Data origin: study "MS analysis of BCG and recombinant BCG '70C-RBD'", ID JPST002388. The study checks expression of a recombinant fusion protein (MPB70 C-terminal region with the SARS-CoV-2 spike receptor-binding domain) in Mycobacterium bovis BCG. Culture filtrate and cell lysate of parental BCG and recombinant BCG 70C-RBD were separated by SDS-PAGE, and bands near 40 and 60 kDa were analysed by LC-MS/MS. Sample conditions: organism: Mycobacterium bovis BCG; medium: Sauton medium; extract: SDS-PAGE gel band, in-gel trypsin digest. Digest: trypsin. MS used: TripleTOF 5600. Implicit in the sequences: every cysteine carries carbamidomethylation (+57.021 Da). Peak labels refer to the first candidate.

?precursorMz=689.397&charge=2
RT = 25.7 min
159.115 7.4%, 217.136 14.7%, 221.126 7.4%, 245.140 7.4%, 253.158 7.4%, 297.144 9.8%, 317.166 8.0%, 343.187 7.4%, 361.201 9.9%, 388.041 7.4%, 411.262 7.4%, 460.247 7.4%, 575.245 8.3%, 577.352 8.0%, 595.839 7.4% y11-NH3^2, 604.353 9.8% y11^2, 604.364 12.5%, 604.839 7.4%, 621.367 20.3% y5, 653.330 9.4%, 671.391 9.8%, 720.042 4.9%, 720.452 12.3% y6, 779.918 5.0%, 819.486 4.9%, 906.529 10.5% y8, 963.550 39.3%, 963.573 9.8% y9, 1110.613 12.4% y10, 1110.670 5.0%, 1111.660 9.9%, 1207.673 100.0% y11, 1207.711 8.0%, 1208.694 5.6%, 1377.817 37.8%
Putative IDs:
#1 GIPFGSVVTFVVR	99%
PTMs: none
Intensity explained: 40%
Bonds covered: 6 of 12
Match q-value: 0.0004
Order not fixed by the main ion series: G1-I2, S6-V7, T9-R13